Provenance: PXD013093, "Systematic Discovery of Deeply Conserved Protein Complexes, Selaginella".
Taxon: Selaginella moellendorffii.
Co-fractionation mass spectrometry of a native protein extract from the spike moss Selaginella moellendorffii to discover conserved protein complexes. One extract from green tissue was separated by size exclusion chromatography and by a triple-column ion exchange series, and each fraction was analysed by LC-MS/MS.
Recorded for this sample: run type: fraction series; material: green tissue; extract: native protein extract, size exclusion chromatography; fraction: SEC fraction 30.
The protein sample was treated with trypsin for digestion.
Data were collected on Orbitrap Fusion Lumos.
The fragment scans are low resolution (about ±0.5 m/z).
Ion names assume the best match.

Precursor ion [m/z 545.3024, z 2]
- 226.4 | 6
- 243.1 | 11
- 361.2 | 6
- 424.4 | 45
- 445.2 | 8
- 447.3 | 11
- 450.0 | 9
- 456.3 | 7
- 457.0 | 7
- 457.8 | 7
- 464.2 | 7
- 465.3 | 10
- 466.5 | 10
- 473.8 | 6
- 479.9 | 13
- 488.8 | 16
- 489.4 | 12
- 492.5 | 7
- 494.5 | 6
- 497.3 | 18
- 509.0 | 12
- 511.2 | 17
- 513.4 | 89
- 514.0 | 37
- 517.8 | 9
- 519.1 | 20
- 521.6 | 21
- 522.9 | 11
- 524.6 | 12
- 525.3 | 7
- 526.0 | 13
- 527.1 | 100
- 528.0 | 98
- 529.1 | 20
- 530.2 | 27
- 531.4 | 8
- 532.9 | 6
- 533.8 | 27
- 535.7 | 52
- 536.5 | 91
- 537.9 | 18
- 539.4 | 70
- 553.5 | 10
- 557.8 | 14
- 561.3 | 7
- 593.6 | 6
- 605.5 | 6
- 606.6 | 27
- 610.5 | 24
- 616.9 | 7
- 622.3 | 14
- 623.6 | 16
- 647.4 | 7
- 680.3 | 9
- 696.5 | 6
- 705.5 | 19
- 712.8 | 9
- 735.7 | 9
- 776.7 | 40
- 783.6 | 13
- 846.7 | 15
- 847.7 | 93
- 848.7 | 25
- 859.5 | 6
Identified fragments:
606.6: y5
705.5: y6
776.7: y7
847.7: y8
424.4: y8(2+)
846.7: b8
226.4: y2-H2O
536.5: prec-H2O(2+)
848.7: y8 13C
Sequence: IEAAVM(ox)SKPK
How sure: high
Elemental formula: C47H84N12O15S | Precursor error: +0.2 ppm | Share of listed intensity explained: 26% | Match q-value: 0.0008 | From protein: Probable voltage-gated potassium channel subunit beta (SELMODRAFT_231617, D8RAQ6) | Taxon: Selaginella moellendorffii | Stretches of unproven order: I1-E2, M6-K8, P9-K10